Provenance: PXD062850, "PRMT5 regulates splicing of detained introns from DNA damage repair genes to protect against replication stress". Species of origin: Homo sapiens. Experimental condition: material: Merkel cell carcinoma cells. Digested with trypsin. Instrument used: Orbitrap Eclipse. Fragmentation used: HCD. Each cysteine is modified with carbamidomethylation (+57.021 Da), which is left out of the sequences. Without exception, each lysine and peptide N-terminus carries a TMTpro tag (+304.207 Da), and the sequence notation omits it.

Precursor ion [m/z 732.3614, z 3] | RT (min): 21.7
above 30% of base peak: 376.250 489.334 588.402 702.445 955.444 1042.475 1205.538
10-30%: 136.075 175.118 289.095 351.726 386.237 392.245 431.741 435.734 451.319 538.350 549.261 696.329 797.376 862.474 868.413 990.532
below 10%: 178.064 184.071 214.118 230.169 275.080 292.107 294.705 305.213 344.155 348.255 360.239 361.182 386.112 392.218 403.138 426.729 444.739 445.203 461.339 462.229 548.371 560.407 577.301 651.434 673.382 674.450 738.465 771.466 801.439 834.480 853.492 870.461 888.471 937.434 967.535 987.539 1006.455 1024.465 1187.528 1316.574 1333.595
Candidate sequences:
#1 ALVNCQYSSATFSTGER - confident
Modified residues: only the fixed ones; Elemental formula: C87[13C]7H148N24[15N]2O32S; Share of listed intensity explained: 76%; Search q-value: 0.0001
Assigned peaks:
489.33 → b2
588.40 → b3
1042.48 → y10
702.45 → b4
376.25 → b1
1205.54 → y11
955.44 → y9
797.38 → y7
136.08 → imm. Y
868.41 → y8
696.33 → y6
549.26 → y5
990.53 → b6
175.12 → y1
289.10 → int(CQ)
862.47 → b5
275.08 → int(NC)
462.23 → y4
1024.47 → y10-H2O
560.41 → a3
361.18 → y3
403.14 → int(NCQ)
461.34 → a2
1187.53 → y11-H2O
214.12 → int(VN)
305.21 → whole tag
834.48 → a5
348.26 → a1
674.45 → a4
937.43 → y9-H2O
1333.60 → y12
344.16 → y3-NH3
445.20 → y4-NH3
1316.57 → y12-NH3